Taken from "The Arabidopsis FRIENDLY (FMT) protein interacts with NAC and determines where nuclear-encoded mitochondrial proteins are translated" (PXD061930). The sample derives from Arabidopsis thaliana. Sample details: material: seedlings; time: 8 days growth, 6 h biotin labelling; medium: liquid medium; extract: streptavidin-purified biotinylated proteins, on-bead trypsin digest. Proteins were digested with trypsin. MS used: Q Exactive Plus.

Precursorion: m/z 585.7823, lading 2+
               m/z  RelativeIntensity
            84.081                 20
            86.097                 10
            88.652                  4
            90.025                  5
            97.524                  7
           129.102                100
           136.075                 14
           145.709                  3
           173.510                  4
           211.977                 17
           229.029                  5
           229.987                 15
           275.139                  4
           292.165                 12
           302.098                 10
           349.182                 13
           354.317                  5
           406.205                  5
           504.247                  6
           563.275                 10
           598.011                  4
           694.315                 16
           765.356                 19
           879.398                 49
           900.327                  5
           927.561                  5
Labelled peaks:
84.081: Imm-K-NH3
136.075: Imm-Y
275.139: b2-NH3
292.165: b2
349.182: y3
406.205: b3
504.247: y9++
563.275: y5
694.315: y6
765.356: y7
879.398: y8
Shortlist:
1. YKNAMVDSSR 0.99
Theoretical neutral mass: 1169.5499 Da | Error: +0.1 ppm | Share of listed intensity explained: 46% | Bond coverage: 6 of 9 | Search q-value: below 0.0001 | Precursor neutral mass: 1169.550 Da